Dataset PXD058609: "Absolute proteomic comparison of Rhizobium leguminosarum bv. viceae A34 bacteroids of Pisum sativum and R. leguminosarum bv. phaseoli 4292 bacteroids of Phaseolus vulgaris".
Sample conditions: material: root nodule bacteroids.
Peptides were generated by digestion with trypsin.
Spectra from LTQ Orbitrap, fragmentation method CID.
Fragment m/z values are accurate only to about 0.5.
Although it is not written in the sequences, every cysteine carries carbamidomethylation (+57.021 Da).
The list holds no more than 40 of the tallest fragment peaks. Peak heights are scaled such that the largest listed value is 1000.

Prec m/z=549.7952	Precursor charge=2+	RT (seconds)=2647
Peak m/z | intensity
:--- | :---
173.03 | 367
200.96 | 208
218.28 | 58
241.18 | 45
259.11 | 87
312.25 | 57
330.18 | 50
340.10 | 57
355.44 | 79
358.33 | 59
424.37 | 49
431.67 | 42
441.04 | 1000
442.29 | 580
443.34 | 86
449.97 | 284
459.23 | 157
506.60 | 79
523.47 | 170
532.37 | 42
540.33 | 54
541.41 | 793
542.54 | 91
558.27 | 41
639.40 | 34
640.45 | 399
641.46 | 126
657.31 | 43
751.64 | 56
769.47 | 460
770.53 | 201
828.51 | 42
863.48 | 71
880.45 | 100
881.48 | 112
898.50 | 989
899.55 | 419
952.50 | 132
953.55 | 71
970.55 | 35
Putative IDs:
#1 SIEEVVSHAK (confident, 99%)
Modified residues: none | Monoisotopic mass: 1097.5717 Da | Mass error: +3.8 ppm | Matched intensity: 64% | Bonds covered: 8 of 9 | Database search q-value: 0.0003 | Source protein: Succinate--CoA ligase [ADP-forming] subunit beta (sucC, A0A179BZJ7) | Residues: 75-84 | Organism: Rhizobium leguminosarum | Neutral mass: 1097.576 Da
Fragment assignments: 173.03 = a2, 218.28 = y2, 312.25 = b3-H2O, 330.18 = b3, 355.44 = y3, 424.37 = y4-H2O, 442.29 = y4, 443.34 = y4 M+1, 449.97 = y8²⁺, 459.23 = b4, 540.33 = b5-H2O, 558.27 = b5, 639.40 = b6-H2O, 640.45 = y6, 641.46 = y6 M+1, 657.31 = b6, 769.47 = y7, 770.53 = y7 M+1, 863.48 = b8-H2O, 880.45 = y8-H2O, 881.48 = b8, 898.50 = y8, 899.55 = y8 M+1, 952.50 = b9, 953.55 = b9 M+1